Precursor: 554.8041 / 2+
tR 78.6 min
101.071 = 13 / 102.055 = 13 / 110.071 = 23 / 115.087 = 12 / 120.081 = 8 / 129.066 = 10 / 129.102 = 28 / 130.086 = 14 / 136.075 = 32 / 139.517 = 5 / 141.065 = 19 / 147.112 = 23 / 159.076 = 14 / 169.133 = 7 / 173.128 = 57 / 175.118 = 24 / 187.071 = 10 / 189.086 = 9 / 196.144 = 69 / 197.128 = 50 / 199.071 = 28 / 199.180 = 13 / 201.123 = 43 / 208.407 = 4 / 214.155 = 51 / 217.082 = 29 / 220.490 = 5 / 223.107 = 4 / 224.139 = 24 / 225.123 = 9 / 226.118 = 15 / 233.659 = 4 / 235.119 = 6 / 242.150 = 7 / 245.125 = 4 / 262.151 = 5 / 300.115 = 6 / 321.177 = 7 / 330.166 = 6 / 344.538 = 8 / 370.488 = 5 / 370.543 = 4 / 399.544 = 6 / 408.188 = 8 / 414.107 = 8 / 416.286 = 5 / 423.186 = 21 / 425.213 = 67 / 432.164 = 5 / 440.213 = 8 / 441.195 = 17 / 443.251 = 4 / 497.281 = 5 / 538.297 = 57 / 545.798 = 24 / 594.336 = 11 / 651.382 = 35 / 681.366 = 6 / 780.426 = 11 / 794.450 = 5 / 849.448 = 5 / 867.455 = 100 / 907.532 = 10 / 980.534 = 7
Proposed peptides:
#1 QLSELIYSR | secure
Modifications: none
Mass error: +1.1 ppm
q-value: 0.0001
Protein match: Methionine--tRNA ligase (metG, P00959)
Position in protein: 105-113
Peak identities: 175.118 y1, 262.151 y2, 425.213 y3, 538.297 y4, 651.382 y5, 780.426 y6, 867.455 y7, 980.534 y8, 242.150 b2, 245.125 y2-17, 408.188 y3-17, 849.448 y7-18, 224.139 b2-18, 225.123 b2-17, 440.213 b4-18, 441.195 b4-17, 101.071 a1, 214.155 a2, 545.798 p-18^2, 173.128 internal-LS-28, 189.086 internal-SE-28, 199.071 internal-SE-18, 201.123 internal-LS, 217.082 internal-SE, 330.166 internal-LSE, 443.251 internal-LSEL, 102.055 immonium E, 136.075 immonium Y

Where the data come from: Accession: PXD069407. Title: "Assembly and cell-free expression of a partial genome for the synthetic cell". Experimental condition: material: cell-free expression reaction (PURE system); time: 16 h at 37 °C; extract: tryptic digest. Digestion of the proteins employed trypsin. Acquisition was done on Q Exactive.